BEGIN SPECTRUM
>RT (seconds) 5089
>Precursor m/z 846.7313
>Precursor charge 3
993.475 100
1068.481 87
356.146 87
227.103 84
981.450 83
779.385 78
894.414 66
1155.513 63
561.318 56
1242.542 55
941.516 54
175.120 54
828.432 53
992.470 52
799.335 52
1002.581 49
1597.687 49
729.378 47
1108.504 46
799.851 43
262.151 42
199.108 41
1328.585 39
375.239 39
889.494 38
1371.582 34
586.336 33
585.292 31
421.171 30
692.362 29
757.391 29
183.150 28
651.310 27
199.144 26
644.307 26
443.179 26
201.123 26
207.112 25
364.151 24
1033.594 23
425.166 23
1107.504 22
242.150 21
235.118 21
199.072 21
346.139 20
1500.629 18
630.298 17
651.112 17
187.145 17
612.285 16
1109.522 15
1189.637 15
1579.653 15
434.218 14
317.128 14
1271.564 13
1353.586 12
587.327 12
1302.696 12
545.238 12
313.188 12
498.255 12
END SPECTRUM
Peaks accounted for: 175.120 = y1, 199.108 = internal-PE-28, 199.144 = b2, 201.123 = internal-LS, 227.103 = internal-PE, 242.150 = internal-QL, 262.151 = y2, 313.188 = internal-QLA, 317.128 = internal-GMQ, 356.146 = internal-PEE, 375.239 = y3, 443.179 = internal-PEES, 561.318 = y4, 644.307 = b6, 692.362 = y5, 757.391 = b7, 779.385 = y6, 799.335 = y14^2+, 828.432 = b8, 894.414 = y7, 941.516 = b9, 981.450 = y8, 1068.481 = y9, 1155.513 = y10, 1242.542 = y11, 1353.586 = y12-18, 1371.582 = y12, 1500.629 = y13, 1579.653 = y14-18, 1597.687 = y14
Proposed peptide: VVEGMQLALPEESSSSDSMWLSR (confident)
Calculated mass: 2537.1778 Da | Mass error: -2.3 ppm | Backbone bonds with an ion: 18 of 22 | Protein match: Cohesin subunit SA-2 (Stag2, O35638) | Neutral mass: 2537.172 Da

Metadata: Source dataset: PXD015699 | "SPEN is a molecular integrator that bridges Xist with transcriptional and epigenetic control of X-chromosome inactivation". The sample material stems from Mus musculus. Sample details: material: nuclear extract; extract: GFP-trap immunoprecipitate. Proteins were digested with trypsin. MS2 spectra: HCD, acquired on Q Exactive HF-X.